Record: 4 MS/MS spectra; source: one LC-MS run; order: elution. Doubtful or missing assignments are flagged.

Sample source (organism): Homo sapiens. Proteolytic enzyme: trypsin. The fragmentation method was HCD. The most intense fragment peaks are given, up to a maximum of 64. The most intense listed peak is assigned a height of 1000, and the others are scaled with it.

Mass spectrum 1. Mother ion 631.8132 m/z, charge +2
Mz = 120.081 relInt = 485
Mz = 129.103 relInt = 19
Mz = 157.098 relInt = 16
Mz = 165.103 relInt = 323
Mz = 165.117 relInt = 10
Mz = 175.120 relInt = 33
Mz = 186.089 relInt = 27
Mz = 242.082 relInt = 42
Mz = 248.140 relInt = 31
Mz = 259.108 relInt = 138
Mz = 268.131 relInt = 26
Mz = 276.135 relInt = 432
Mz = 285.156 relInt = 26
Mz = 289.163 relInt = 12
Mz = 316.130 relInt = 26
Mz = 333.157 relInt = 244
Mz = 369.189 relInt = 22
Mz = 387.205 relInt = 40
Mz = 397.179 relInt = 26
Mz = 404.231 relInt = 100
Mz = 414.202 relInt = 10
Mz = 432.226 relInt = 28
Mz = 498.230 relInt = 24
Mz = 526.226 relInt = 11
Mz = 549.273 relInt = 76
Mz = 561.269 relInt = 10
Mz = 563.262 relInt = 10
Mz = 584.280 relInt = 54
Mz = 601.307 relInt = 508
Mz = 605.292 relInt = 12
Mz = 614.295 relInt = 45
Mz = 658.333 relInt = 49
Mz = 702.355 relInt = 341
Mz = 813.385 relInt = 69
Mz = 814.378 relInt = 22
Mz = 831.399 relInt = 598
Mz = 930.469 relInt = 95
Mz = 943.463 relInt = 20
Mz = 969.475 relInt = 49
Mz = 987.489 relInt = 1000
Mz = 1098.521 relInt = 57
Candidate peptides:
1. FQGVETPSQNR, firm, 99%
Annotated peaks: y1 175.12 | y2 289.16 | y5 601.31 | y6 702.36 | y7 831.40 | y8 930.47 | y9 987.49 | b2 276.14 | b3 333.16 | b4 432.23 | b5 561.27 | y5-NH3 584.28 | y7-H2O 813.39 | y7-NH3 814.38 | y9-H2O 969.48 | y10-NH3 1098.52 | y10-H2O 2+ 549.27 | b2-NH3 259.11 | b3-NH3 316.13 | a2 248.14 | a4 404.23 | int(GV-CO) 129.10 | int(GV) 157.10 | int(QG) 186.09 | int(QGV) 285.16 | int(QGVE) 414.20 | imm F 120.08

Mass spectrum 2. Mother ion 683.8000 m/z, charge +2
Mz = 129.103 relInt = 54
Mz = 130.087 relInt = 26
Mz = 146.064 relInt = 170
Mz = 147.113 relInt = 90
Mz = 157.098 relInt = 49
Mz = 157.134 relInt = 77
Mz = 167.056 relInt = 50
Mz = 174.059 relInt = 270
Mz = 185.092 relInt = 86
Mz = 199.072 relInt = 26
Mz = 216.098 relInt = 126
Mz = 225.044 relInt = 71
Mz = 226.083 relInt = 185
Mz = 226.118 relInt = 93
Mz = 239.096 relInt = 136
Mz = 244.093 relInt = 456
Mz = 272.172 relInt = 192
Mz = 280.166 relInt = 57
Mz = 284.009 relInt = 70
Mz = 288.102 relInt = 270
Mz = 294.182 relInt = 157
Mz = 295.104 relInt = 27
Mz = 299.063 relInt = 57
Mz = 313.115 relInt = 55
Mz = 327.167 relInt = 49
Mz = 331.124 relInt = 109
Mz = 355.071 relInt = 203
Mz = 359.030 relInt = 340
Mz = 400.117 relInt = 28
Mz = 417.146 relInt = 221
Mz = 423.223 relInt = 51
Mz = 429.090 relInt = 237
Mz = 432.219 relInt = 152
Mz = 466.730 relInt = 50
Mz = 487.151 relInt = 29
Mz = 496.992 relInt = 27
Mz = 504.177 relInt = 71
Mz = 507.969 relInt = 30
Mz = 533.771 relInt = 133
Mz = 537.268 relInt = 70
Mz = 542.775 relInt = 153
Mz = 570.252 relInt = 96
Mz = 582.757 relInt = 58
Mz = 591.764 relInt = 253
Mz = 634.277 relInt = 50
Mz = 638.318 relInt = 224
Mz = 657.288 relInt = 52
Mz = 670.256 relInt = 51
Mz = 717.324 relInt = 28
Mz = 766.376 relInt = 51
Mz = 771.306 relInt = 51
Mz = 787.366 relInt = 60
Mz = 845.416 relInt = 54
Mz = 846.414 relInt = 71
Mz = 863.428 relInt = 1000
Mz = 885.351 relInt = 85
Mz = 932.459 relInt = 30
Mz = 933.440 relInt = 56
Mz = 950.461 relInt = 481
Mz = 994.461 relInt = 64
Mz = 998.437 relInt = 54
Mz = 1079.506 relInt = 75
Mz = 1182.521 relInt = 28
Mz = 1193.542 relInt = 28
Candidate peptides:
1. (ac)-MNESPQTNEFK, good, 90%
Annotated peaks: y1 147.11 | y2 294.18 | y3 423.22 | y4 537.27 | y5 638.32 | y6 766.38 | y7 863.43 | y7 2+ 432.22 | y8 950.46 | y9 1079.51 | y10 1193.54 | b1 174.06 | b2 288.10 | b3 417.15 | b4 504.18 | y1-H2O 129.10 | y1-NH3 130.09 | y7-H2O 845.42 | y8-H2O 932.46 | y8-NH3 933.44 | y8-H2O 2+ 466.73 | b3-NH3 400.12 | b4-NH3 487.15 | a1 146.06 | int(SP-CO) 157.10 | int(SP) 185.09 | int(TN) 216.10 | int(NE-H2O) 226.08 | int(PQ) 226.12 | int(NE) 244.09 | int(NES-H2O) 313.12 | int(PQT) 327.17 | int(NES) 331.12 | int(PQTNE) 570.25 | int(PQTNEF) 717.32

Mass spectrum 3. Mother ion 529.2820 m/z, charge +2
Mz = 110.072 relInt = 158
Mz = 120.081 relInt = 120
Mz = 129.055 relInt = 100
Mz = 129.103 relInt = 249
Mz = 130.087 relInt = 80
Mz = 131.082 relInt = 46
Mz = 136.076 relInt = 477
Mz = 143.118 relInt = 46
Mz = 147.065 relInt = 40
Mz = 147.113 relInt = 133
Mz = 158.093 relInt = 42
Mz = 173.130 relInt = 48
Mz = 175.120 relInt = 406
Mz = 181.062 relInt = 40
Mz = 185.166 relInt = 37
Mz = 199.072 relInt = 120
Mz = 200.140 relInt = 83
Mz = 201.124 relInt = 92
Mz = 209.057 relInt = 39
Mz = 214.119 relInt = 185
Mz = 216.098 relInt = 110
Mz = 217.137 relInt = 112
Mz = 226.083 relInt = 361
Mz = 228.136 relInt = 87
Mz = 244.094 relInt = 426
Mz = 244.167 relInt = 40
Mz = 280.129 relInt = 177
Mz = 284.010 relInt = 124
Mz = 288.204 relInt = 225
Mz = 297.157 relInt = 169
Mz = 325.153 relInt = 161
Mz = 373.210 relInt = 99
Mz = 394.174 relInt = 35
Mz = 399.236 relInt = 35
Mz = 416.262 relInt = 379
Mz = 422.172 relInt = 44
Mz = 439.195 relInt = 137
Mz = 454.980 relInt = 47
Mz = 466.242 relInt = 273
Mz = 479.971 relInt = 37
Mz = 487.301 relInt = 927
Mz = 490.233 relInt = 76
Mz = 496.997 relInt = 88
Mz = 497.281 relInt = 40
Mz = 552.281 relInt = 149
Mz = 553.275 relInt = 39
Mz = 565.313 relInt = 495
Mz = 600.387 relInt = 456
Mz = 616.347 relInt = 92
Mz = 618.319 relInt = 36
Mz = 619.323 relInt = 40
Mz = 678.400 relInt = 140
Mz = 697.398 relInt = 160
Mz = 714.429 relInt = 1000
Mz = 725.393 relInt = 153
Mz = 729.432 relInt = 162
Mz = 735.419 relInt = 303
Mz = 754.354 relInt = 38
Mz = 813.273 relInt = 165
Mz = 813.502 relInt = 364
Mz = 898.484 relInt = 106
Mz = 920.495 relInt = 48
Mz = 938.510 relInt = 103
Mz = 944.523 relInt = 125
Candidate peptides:
1. ENVNLAQIR selected as M+1, good, 90%
Annotated peaks: y1 175.12 | y2 288.20 | y3 416.26 | y4 487.30 | y5 600.39 | y6 714.43 | y7 813.50 | b2 244.09 | y1-NH3 158.09 | y3-NH3 399.24 | y6-NH3 697.40 | b2-H2O 226.08 | b3-H2O 325.15 | b4-H2O 439.20 | b5-H2O 552.28 | a2 216.10 | int(NL-CO) 200.14 | int(NV) 214.12 | int(NL) 228.14

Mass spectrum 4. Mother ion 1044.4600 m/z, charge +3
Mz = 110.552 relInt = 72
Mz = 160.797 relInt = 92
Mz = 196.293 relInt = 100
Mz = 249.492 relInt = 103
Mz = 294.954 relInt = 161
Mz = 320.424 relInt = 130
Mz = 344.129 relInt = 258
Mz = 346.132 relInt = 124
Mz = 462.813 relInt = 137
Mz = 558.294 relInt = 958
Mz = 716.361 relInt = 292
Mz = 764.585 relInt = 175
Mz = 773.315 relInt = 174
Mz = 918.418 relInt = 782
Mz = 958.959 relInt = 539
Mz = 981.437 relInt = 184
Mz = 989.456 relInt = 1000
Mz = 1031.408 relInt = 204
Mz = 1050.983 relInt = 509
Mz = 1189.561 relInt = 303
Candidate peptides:
1. EESPMDVDQPSPSAQDTQSIASDGTPQGEK, tentative, 60%
Annotated peaks: y5 558.29 | y7 716.36 | y9 918.42 | y10 989.46 | y12 1189.56 | y19 2+ 958.96 | y21 2+ 1050.98 | b9 1031.41 | int(PMD) 344.13